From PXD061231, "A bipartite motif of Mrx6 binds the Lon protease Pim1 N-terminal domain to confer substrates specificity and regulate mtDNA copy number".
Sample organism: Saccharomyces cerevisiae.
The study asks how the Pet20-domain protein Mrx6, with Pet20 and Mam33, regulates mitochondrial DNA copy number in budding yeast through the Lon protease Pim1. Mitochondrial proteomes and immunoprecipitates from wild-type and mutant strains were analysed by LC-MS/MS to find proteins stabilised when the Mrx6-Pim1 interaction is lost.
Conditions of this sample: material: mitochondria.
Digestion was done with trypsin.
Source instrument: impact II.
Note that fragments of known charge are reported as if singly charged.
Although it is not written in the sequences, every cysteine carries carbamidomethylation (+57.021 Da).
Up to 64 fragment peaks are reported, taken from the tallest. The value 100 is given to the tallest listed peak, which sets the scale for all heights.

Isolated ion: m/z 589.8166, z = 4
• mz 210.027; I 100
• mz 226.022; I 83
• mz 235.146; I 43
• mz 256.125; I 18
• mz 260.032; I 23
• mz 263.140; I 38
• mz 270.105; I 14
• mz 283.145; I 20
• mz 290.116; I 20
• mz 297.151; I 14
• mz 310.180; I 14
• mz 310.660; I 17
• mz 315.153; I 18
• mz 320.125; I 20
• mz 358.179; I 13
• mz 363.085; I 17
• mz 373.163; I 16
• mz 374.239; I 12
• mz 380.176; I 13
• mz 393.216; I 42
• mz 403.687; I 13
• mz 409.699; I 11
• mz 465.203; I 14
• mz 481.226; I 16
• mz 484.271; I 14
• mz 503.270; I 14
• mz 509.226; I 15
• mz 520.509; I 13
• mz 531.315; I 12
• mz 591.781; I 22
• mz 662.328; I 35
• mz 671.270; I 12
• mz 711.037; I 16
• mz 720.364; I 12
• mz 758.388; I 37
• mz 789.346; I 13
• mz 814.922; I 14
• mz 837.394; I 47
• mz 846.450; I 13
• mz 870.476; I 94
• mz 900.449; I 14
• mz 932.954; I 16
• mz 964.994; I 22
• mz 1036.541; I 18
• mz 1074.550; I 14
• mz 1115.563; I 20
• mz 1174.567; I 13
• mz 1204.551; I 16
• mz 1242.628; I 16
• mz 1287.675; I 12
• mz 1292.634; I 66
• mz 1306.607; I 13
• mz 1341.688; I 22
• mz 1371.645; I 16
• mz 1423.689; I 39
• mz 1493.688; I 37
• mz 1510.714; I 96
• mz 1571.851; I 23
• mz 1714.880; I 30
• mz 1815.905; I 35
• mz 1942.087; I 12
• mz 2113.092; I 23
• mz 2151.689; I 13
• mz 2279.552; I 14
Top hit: ILNSLTSLGDVKTNDPEEVRR, highly likely
Elemental formula: C99H170N30O36 | Bonds covered: 6 of 20 | Protein's organism: Saccharomyces cerevisiae | Precursor neutral mass: 2355.237 Da | Order taken from the database: I1-S4, S7-K12, T13-N14, P16-R21
Fragment assignments:
mz,ion
393.22,y6^2+
720.36,y12-H2O^2+
900.45,y7
964.99,y17^2+
1115.56,y9
1571.85,b15
1714.88,y15
1815.91,y16
2113.09,y19-NH3